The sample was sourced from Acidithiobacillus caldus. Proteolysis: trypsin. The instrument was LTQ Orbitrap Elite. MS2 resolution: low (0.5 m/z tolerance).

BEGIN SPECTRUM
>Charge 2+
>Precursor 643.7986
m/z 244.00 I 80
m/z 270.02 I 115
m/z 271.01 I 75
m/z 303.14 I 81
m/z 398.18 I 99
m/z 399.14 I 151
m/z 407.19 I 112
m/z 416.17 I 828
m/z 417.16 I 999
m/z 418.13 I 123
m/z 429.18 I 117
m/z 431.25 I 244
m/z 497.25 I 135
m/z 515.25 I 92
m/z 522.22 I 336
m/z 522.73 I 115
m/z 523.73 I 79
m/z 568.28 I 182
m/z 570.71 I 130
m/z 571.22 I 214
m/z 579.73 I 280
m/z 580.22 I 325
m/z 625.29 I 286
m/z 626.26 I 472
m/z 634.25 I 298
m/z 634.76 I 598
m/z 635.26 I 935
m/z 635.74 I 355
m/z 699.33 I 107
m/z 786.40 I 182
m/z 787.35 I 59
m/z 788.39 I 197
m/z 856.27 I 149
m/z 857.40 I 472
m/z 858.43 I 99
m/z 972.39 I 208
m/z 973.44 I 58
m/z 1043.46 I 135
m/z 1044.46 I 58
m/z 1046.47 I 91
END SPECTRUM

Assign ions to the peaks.
y2: 303.14
y4: 431.25
y5: 568.28
y6: 699.33
y7: 786.40
y8: 857.40
y8 2+: 429.18
y9: 972.39
y10: 1043.46
y10 2+: 522.22
b2: 244.00
b8: 856.27
b11 2+: 570.71
parent-H2O 2+: 634.76
y7 isotope: 787.35
y8 isotope: 858.43
y9 isotope: 973.44
y10 isotope: 1044.46

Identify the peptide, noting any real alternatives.
* NEADASMHGARK | firm, 99%

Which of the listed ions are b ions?
b2, b8 and b11.

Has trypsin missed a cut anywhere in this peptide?
1; cleavage was missed after R11.

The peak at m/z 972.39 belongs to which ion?
Ion: y9. m/z: 972.39. Corresponds to the last 9 residues (DASMHGARK), charge 1+.